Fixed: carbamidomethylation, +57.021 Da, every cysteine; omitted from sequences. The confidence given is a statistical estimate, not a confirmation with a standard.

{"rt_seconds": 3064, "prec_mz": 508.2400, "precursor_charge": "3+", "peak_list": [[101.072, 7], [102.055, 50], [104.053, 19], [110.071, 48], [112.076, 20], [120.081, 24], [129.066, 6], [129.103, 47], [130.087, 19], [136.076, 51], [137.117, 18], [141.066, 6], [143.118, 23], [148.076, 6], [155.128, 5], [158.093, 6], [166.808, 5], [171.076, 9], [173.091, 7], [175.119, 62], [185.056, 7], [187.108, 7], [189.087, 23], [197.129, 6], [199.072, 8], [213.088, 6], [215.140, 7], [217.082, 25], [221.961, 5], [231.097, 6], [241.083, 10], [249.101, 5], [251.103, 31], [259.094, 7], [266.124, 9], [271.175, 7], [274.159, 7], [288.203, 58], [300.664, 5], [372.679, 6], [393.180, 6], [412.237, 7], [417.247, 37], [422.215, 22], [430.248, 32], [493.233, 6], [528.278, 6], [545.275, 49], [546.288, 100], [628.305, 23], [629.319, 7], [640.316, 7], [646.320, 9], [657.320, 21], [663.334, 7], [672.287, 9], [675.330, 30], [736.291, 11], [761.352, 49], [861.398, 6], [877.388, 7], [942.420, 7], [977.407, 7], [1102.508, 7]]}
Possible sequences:
* (ac)-KMKDTDSEEEIR (more likely than not, 75%)
* KMK(ac)DTDSEEEIR (less likely, 25%)
Same sequence; the site is what is uncertain.
Precursor neutral mass: 1521.698 Da
Peaks accounted for under the best match: 102.055 [imm. E], 104.053 [imm. M], 143.118 [a1], 158.093 [y1-NH3], 175.119 [y1], 189.087 [internal DT-CO], 199.072 [internal DT-H2O], 217.082 [internal DT], 231.097 [internal EE-CO], 241.083 [internal EE-H2O], 259.094 [internal EE], 271.175 [y2-NH3], 274.159 [a2], 288.203 [y2], 372.679 [y6-H2O++], 412.237 [b3-H2O], 417.247 [y3], 430.248 [b3], 528.278 [y4-H2O], 545.275 [b4], 546.288 [y4], 628.305 [b5-H2O], 646.320 [b5], 657.320 [y5-H2O], 675.330 [y5], 761.352 [b6], 877.388 [y7]

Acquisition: organism=Homo sapiens. The sample: material: formalin-fixed paraffin-embedded tumor tissue; clinical group: diffuse large B-cell lymphoma; mixed: patient tumor and super-SILAC cell line standard; extract: tryptic peptides, strong anion exchange fractionation. Enzyme: trypsin. Tandem mass spectra were obtained by HCD.